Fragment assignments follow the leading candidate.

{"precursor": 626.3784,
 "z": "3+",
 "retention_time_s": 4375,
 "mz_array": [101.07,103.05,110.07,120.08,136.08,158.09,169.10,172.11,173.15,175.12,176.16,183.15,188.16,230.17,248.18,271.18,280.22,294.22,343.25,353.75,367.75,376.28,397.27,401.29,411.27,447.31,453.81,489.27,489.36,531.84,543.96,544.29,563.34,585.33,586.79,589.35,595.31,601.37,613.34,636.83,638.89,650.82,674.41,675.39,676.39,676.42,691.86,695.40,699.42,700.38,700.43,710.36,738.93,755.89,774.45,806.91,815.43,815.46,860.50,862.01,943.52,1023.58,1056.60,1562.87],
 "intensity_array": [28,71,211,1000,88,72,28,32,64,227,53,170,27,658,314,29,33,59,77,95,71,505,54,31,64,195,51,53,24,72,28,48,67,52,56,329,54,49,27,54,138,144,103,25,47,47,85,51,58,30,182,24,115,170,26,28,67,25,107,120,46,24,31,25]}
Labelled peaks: 175.12 [y1 +R]; 401.29 [y3 +LL]; 601.37 [y5 +AE]; 700.43 [y6 +V]; 815.46 [y7 +D]; 943.52 [y8 +Q]; 1056.60 [y9 +L]; 294.22 [b1^2 +[+229.1629]-K[+229.1629]]; 367.75 [b2^2 +F]; 411.27 [b3^2 +S]; 531.84 [b5^2 +LQ]; 589.35 [b6^2 +D]; 638.89 [b7^2 +V]; 674.41 [b8^2 +A]; 738.93 [b9^2 +E]; 158.09 [y1-17]; 271.18 [y2-17]; 101.07 [immonium Q]; 120.08 [immonium F]; 230.17 [tag ion]
Plausible peptides: {"[+229.1629]-K[+229.1629]FSLQDVAELLR": 0.99}
Chemical formula: C80[13C]8H147N19[15N]2O23 | Theoretical neutral mass: 1876.1188 Da | Precursor error: -2.9 ppm | Share of listed intensity explained: 48% | Backbone bonds with an ion: 10 of 11 | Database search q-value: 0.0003 | Protein match: NAD-dependent protein deacetylase sirtuin-3 (Sirt3, Q8R104) | Residues the ladder does not order: none

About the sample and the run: Sample species: Mus musculus. Proteins were cut into peptides with trypsin. How were the spectra acquired? On Q Exactive, using HCD.